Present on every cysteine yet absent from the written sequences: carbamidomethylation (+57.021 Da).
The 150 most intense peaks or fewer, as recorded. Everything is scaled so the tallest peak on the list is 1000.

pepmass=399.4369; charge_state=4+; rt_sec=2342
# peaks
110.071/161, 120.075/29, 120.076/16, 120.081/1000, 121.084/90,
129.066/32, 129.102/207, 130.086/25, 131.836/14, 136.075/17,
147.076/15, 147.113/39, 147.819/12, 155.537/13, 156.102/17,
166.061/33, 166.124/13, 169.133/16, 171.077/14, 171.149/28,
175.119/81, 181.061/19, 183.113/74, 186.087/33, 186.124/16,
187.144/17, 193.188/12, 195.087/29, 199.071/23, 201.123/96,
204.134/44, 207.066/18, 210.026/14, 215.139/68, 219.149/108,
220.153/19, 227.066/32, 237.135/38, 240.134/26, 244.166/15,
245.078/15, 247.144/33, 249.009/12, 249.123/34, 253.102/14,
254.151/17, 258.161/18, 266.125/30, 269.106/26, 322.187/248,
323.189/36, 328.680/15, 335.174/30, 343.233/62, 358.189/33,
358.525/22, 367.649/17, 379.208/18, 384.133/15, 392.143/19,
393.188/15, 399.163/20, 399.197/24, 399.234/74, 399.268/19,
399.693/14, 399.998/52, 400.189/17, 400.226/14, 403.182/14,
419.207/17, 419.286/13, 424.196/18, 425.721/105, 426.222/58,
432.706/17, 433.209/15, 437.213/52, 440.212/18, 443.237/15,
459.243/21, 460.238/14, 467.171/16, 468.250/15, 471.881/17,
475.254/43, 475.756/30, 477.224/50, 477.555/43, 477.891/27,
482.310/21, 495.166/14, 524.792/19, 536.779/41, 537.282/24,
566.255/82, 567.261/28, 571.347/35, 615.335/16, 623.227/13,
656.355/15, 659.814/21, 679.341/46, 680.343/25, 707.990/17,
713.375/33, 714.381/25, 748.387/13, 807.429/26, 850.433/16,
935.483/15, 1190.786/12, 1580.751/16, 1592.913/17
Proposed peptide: FEDMHQKLEDFR
Confidence: high
Modified residues: none | Formula: C70H103N19O22S | Monoisotopic mass: 1593.7246 Da | Intensity explained: 48% | Bonds covered: 10 of 11 | Neutral mass: 1593.718 Da
What each peak is:
175.119	y1
322.187	y2
437.213	y3
566.255	y4
679.341	y5
807.429	y6
935.483	y7
468.250	y7++
536.779	y8++
358.189	y8+++
659.814	y10++
440.212	y10+++
392.143	b3
419.207	y3-H2O
459.243	y7-H2O++
249.123	a2
227.066	int. ED-H2O
245.078	int. ED
266.125	int. HQ
269.106	int. MH
384.133	int. DMH
110.071	imm(H)
120.081	imm(F)
121.084	imm(F) iso1
323.189	y2 iso1
358.525	y8+++ iso1
537.282	y8++ iso1
567.261	y4 iso1
680.343	y5 iso1

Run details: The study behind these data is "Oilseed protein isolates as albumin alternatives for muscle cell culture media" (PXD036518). Digestion enzyme: trypsin. The spectra come from Orbitrap Exploris 480, and fragmentation was by HCD.